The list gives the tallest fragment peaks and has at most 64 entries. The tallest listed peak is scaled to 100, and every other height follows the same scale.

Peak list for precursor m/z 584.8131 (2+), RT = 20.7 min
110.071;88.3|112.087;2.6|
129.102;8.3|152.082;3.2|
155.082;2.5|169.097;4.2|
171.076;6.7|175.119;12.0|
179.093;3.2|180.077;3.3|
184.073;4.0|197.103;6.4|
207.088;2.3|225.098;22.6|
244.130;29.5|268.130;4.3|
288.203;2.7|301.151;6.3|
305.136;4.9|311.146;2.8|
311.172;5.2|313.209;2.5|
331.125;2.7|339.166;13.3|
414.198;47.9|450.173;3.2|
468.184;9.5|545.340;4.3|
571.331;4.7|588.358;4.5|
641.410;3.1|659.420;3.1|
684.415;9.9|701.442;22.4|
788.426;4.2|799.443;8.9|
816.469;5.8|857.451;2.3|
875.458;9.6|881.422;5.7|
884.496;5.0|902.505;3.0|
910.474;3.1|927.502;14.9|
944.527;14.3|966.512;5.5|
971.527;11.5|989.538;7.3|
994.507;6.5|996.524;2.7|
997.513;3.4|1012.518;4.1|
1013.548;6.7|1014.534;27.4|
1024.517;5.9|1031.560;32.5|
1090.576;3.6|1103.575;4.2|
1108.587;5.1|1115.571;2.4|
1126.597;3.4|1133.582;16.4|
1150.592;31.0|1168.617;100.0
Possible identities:
1. HSQDLSGRLR (99%)
Elemental formula: C47H81N19O16
Precursor error: +0.7 ppm
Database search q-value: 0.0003
From protein: DNA dC->dU-editing enzyme APOBEC-3G (APOBEC3G, Q9HC16)
Residues: 367-376
Species: Homo sapiens
Order taken from the database: S6-R8
Ion assignments: 110.071 imm. H; 112.087 imm. R-NH3; 175.119 y(1); 197.103 a(2); 207.088 b(2)-H2O; 225.098 b(2); 288.203 y(2); 331.125 internal SQD; 450.173 b(4)-H2O; 468.184 b(4); 571.331 y(5)-NH3; 588.358 y(5); 684.415 y(6)-NH3; 701.442 y(6); 799.443 y(7)-NH3; 816.469 y(7); 881.422 b(8); 927.502 y(8)-NH3; 944.527 y(8); 966.512 a(9); 994.507 b(9); 1013.548 y(9)-H2O; 1014.534 y(9)-NH3; 1031.560 y(9); 1168.617 precursor

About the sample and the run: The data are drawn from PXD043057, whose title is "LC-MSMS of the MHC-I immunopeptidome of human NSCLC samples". Biological source: Homo sapiens. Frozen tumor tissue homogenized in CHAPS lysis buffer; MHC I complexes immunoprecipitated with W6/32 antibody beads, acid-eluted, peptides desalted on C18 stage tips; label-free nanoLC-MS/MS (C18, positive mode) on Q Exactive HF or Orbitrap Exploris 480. The sample: material: lung tumor tissue; clinical group: non-small cell lung carcinoma; extract: MHC class I immunoprecipitation (W6/32), eluted peptides. Measurement was carried out with no protease digestion.